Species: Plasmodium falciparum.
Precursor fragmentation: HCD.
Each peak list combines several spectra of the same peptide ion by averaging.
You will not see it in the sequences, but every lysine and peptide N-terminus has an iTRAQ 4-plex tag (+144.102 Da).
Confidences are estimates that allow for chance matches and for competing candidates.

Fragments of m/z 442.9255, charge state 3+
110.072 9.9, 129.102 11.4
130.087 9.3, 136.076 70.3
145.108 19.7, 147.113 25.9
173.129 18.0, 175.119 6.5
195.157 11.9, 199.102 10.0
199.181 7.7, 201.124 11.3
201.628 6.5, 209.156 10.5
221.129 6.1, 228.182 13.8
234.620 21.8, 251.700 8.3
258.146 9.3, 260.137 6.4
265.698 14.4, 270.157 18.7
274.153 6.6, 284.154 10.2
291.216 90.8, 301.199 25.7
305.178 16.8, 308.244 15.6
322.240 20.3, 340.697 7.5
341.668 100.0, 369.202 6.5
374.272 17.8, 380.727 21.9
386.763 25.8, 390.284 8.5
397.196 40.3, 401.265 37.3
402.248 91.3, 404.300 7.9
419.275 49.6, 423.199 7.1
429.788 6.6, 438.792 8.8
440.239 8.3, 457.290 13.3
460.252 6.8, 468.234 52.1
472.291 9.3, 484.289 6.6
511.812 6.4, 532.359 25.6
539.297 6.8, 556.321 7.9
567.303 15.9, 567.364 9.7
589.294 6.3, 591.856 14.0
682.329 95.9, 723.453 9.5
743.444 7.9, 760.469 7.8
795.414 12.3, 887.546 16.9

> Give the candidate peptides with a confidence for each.
DHAVDLIQK
Conf.: 99%

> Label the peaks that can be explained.
341.668 (b5++), 682.329 (b5), 402.248 (y2-NH3), 291.216 (y1), 468.234 (b3), 419.275 (y2), 397.196 (b2), 401.265 (y2-H2O), 532.359 (y3), 234.620 (b3++), 145.108 (whole tag), 567.303 (b4), 795.414 (b6), 284.154 (b4++), 199.102 (b2++), 110.072 (immonium H), 440.239 (a3), 743.444 (y5-NH3), 760.469 (y5), 423.199 (internal-HAVD), 369.202 (a2), 201.628 (y2-NH3++), 260.137 (b1)

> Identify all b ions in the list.
b1, b2, b3, b4, b5 and b6.

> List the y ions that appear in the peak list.
y1, y2, y3 and y5.

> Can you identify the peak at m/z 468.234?
m/z 468.234 is b3: the first 3 residues (DHA), charge 1+.